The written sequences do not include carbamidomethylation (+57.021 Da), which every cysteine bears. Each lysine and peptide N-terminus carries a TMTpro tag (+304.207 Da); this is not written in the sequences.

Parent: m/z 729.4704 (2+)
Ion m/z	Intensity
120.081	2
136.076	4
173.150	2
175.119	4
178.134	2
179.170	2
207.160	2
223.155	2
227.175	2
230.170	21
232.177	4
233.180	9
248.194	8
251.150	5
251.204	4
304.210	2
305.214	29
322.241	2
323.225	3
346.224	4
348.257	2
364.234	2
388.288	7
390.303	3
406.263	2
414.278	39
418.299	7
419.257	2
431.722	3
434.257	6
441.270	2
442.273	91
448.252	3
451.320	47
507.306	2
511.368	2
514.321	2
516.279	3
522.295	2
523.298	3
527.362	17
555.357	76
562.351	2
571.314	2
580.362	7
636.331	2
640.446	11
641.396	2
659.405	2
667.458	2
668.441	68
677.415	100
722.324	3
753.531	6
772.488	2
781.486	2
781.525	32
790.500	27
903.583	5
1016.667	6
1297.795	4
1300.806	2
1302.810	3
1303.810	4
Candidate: HLILPEK
ID confidence: 0.99
PTMs: only the fixed ones | Chemical formula: C56[13C]14H118N12[15N]4O16 | Calculated monoisotopic mass: 1456.9263 Da | Backbone bonds with an ion: 6 of 6 | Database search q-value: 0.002 | Source protein: U5 small nuclear ribonucleoprotein 200 kDa helicase (Snrnp200, F1LNJ2) | Position in protein: 1291-1297 | Species: Rattus norvegicus | Measured neutral mass: 1456.926 Da | Stretches of unproven order: none
Fragment annotation: 227.175 int LI, 305.214 whole tag, 414.278 a(1), 442.273 b(1), 451.320 y(1), 527.362 a(2), 555.357 b(2), 562.351 y(2)-H2O, 580.362 y(2), 640.446 a(3), 659.405 y(3)-H2O, 668.441 b(3), 677.415 y(3), 753.531 a(4), 772.488 y(4)-H2O, 781.525 b(4), 790.500 y(4), 903.583 y(5), 1016.667 y(6)

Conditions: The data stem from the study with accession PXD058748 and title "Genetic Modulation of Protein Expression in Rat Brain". Sampled organism(s): Rattus norvegicus. Conditions of this sample: material: whole brain. enzyme=trypsin. Mass spectrometer: Orbitrap Fusion. Fragmentation method: HCD.